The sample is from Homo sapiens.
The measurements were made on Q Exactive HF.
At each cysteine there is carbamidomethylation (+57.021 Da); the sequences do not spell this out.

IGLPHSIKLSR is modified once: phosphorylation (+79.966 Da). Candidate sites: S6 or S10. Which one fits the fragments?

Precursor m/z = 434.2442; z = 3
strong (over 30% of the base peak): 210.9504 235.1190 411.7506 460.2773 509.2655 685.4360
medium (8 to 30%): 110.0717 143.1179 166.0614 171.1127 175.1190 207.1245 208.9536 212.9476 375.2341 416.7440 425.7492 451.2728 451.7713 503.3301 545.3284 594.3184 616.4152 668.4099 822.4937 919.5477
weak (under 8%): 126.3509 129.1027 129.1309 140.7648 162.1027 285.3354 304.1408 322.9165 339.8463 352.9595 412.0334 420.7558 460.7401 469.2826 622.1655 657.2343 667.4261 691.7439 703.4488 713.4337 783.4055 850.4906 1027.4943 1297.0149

Placement on S6 fits y3 at 375.2341, y4 at 503.3301 and y5 at 616.4152; placement on S10 does not. IGLPHS[+79.9663]IKLSR, with S6 as the site.

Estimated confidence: near certain, 99%
Fragment matches:
ion	m/z
y1 +R	175.1190
y3 +LS	375.2341
y4 +K	503.3301
y5 +I	616.4152
y6 +S[+79.9663]	783.4055
y7²⁺ +H	460.7401
y8²⁺ +P	509.2655
y8³⁺	339.8463
y10²⁺ +GL	594.3184
b2 +IG	171.1127
y6-H3PO4	685.4360
y7-H3PO4	822.4937
y7-H3PO4²⁺	411.7506
y8-H3PO4	919.5477
y8-H3PO4²⁺	460.2773
y10-H3PO4²⁺	545.3284
a2	143.1179
int PH-CO	207.1245
int PH	235.1190
immonium H	110.0717